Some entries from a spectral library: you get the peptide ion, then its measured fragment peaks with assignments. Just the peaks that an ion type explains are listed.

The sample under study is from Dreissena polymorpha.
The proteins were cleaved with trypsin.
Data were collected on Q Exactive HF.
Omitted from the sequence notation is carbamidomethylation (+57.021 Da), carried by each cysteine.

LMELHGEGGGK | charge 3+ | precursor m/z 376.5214
86.097	1.00 <Imm-L/I>
129.102	0.57 <y1-H2O>
110.072	0.39 <Imm-H>
84.081	0.36 <Imm-K-NH3>
321.153	0.31 <y7(2+)>
504.240	0.29 <y6>
104.053	0.23 <Imm-M>
130.087	0.18 <y1-NH3>
147.112	0.17 <y1>
641.298	0.15 <y7>
261.090	0.14 <internal ME>
217.136	0.14 <a2>
318.177	0.13 <y4>
233.096	0.13 <internal ME-CO>
84.045	0.11 <Imm-E-H2O>
433.211	0.10 <y9-H2O(2+)>
251.150	0.06 <internal LH>
195.088	0.05 <internal HG>
754.384	0.05 <y8>
Certainty: 99%

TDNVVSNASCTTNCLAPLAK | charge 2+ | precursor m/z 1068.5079
428.287	1.00 <y4>
331.125	0.56 <b3>
430.194	0.43 <b4>
1607.753	0.38 <y15>
1335.644	0.31 <y12>
402.198	0.30 <a4>
499.325	0.27 <y5>
218.150	0.19 <y2>
1406.670	0.15 <y13>
1706.822	0.15 <y16>
217.082	0.13 <b2>
1520.725	0.13 <y14>
186.124	0.12 <internal NV-CO>
1248.605	0.12 <y11>
282.182	0.11 <internal LAP>
529.264	0.10 <b5>
1088.576	0.10 <y10>
214.118	0.09 <internal NV>
987.530	0.09 <y9>
772.442	0.09 <y7>
886.486	0.07 <y8>
612.408	0.07 <y6>
1590.712	0.06 <y15-NH3>
801.382	0.06 <b8>
329.146	0.06 <internal DNV>
211.144	0.06 <internal PL>
512.237	0.05 <b5-NH3>
230.077	0.05 <internal DN>
412.182	0.05 <b4-H2O>
413.165	0.05 <b4-NH3>
147.113	0.05 <y1>
331.233	0.04 <y3>
183.149	0.04 <internal PL-CO>
501.264	0.04 <a5>
Certainty: 99%